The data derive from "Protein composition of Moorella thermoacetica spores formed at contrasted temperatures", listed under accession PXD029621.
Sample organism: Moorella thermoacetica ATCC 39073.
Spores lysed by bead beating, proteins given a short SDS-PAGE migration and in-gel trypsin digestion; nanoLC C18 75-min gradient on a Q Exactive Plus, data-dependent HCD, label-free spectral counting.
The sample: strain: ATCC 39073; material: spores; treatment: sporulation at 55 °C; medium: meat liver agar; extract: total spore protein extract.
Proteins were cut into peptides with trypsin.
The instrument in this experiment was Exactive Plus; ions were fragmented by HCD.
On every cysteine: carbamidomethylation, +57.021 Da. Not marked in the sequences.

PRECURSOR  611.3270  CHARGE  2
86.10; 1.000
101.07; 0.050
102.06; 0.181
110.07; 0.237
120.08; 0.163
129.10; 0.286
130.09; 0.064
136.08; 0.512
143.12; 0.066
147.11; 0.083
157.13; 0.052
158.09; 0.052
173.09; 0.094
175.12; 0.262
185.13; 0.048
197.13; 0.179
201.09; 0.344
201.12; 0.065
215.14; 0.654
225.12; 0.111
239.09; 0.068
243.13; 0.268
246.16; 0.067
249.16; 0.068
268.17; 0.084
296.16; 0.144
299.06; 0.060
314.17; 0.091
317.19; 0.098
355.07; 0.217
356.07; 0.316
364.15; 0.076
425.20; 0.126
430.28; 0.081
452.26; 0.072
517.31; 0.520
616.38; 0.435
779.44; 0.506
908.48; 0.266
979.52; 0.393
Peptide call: ELAEYVSLAAR (confidence 0.99)
Molecular formula: C54H88N14O18
Calculated monoisotopic mass: 1220.6401 Da
Intensity explained: 76%
Residues whose order the peaks leave open: E1-L2
Annotation: 86.10 is L/I immonium, 215.14 is a2, 517.31 is y5, 136.08 is Y immonium, 779.44 is y7, 616.38 is y6, 979.52 is y9, 201.09 is internal AE, 243.13 is b2, 908.48 is y8, 175.12 is y1, 102.06 is a1, 296.16 is b3-H2O, 425.20 is b4-H2O, 225.12 is b2-H2O, 317.19 is y3, 173.09 is internal AE-CO, 314.17 is b3, 430.28 is y4, 364.15 is internal AEY, 246.16 is y2, 201.12 is internal SL, 158.09 is y1-NH3, 157.13 is internal LA-CO, 185.13 is internal LA